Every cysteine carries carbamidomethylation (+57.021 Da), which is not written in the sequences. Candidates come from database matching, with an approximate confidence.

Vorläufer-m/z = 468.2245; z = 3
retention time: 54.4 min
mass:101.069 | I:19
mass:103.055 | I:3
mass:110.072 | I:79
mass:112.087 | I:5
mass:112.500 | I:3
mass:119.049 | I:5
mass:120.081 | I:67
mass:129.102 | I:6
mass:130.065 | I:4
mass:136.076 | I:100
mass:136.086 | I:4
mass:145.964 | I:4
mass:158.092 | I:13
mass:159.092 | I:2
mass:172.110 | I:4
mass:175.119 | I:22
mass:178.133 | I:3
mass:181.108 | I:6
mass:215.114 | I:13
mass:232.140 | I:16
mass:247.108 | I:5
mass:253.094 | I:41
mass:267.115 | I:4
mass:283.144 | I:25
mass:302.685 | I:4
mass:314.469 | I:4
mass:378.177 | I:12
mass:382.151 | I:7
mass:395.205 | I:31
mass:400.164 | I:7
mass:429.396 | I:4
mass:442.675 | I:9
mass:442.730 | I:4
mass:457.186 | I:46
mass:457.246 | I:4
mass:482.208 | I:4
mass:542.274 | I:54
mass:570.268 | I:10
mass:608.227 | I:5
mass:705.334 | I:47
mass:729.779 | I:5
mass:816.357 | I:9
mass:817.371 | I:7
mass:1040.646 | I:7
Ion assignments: 175.119 = y1; 232.140 = y2; 395.205 = y3; 542.274 = y4; 705.334 = y5; 253.094 = b2; 400.164 = b3; 457.186 = b4; 570.268 = b5; 158.092 = y1-NH3; 215.114 = y2-NH3; 378.177 = y3-NH3; 382.151 = b3-H2O; 110.072 = immonium H; 112.087 = immonium R-NH3; 120.081 = immonium F; 136.076 = immonium Y
Ranked matches:
1) HDFGIQYFYGR, 0.99
Mods: none
Theoretical neutral mass: 1401.6466 Da
Mass error: +3.6 ppm
Share of listed intensity explained: 78%
Bonds covered: 9 of 10
From protein: DUF5723 domain-containing protein (HMPREF9195_00197, A0AA87TFG8)
Precursor neutral mass: 1401.652 Da
Residues whose order the peaks leave open: H1-D2

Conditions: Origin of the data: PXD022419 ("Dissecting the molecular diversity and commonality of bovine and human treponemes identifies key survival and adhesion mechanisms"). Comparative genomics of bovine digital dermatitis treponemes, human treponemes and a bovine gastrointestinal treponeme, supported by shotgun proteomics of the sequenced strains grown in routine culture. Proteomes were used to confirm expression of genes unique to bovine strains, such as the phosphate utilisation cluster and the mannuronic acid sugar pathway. Recorded for this sample: material: cell pellet. Protein cleavage by trypsin. The measurements were made on Q Exactive.